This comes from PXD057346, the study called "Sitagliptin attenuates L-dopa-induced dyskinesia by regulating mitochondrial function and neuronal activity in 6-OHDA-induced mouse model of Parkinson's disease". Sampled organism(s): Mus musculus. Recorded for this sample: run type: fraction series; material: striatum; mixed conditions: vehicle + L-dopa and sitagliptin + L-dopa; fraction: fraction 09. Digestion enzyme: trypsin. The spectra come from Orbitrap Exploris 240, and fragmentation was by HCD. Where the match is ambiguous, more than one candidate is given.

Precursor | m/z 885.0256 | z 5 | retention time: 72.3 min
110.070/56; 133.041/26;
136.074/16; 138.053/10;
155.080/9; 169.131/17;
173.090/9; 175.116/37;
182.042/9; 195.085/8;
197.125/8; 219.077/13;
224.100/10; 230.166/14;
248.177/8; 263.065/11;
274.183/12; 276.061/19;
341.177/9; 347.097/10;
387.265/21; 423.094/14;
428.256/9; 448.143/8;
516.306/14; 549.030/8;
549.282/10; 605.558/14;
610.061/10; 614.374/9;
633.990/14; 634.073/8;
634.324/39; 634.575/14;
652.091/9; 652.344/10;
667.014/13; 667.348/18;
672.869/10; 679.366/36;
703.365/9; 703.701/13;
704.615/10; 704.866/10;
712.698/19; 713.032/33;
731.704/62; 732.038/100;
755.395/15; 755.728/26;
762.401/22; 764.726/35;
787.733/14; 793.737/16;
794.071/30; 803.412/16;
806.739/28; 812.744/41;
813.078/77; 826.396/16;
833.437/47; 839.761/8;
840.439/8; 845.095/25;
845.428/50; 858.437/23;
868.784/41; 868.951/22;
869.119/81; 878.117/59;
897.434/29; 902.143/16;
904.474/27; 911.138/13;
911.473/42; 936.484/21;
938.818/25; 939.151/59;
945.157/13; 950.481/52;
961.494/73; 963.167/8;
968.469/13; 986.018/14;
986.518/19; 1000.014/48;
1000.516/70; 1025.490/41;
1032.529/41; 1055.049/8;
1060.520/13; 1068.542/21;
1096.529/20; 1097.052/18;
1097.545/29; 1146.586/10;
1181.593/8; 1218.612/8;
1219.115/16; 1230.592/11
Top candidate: [+229.1629]-IRDEDK[+229.1629]ESTFGYVHGVSGPVVTAC[+57.0215]DM[+15.9949]AGAAM[+15.9949]YELVR, confident
PTMs: a TMT 6/10/11-plex tag on the N-terminus, a TMT 6/10/11-plex tag on K6, carbamidomethylation on C24, oxidation on M26 and oxidation on M31
Calculated monoisotopic mass: 4420.1543 Da
Mass error: -14.2 ppm
Species: Mus musculus
Observed mass: 4420.092 Da
Order not shown by the fragments: I1-D3, E4-D5, K6-E7, S8-F10, T22-M26
Peak identities:
H immonium 110.070
C(cam) immonium 133.041
Y immonium 136.074
y1 175.116
whole tag 230.166
y2 274.183
internal VSGP 341.177
internal AC[+57.0215]D 347.097
y3 387.265
internal C[+57.0215]DM[+15.9949] 423.094
internal TAC[+57.0215]D 448.143
y4 516.306
b3 614.374
b12^3+ 633.990
b13^3+ 667.014
b13^3+ isotope 667.348
b7^2+ 672.869
y5 679.366
b14^3+ 712.698
b14^3+ isotope 713.032
b15^3+ 731.704
b15^3+ isotope 732.038
y6-CH4SO 762.401
b16^3+ 764.726
b17^3+ 793.737
b17^3+ isotope 794.071
b18^3+ 812.744
b18^3+ isotope 813.078
y6 826.396
y7-CH4SO 833.437
b10^2+ 840.439
b19^3+ 845.095
b19^3+ isotope 845.428
b5 858.437
b11^2+ 868.951
b20^3+ 878.117
y7 897.434
y8-CH4SO 904.474
b21^3+ 911.138
b21^3+ isotope 911.473
b12^2+ 950.481
y9-CH4SO 961.494
y8 968.469
b13^2+ 1000.014
b13^2+ isotope 1000.516
y9 1025.490
y10-CH4SO 1032.529
b14^2+ 1068.542
y10 1096.529
b15^2+ 1097.052
b15^2+ isotope 1097.545
b16^2+ 1146.586
b17-NH3^2+ 1181.593
b18^2+ 1218.612
b18^2+ isotope 1219.115